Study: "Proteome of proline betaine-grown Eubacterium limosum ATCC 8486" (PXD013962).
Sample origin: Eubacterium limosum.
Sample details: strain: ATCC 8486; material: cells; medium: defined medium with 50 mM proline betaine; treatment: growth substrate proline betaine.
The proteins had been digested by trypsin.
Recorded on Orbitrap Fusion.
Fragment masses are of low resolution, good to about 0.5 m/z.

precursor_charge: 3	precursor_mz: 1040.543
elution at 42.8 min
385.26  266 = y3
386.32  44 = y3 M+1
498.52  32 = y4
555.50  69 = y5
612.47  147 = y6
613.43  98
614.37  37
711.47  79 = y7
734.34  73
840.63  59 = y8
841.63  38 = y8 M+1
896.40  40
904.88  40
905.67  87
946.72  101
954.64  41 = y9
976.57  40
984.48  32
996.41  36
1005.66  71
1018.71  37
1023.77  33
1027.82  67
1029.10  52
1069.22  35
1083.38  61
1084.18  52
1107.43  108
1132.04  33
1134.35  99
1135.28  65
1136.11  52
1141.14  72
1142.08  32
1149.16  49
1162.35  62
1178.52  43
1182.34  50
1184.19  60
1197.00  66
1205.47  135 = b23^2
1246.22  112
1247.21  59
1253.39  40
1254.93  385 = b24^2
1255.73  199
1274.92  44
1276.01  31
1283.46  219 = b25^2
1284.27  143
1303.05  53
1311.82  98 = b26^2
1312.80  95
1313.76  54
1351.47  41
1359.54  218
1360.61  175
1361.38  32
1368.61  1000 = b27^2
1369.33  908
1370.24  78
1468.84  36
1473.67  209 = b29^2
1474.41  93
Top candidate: EHPVTGGGLPTYGTEVLVNMINEVGGLPLR, probability 0.90
Chemical formula: C138H223N37O43S
Share of listed intensity explained: 40%
Backbone bonds with an ion: 8 of 29
Neutral mass: 3118.607 Da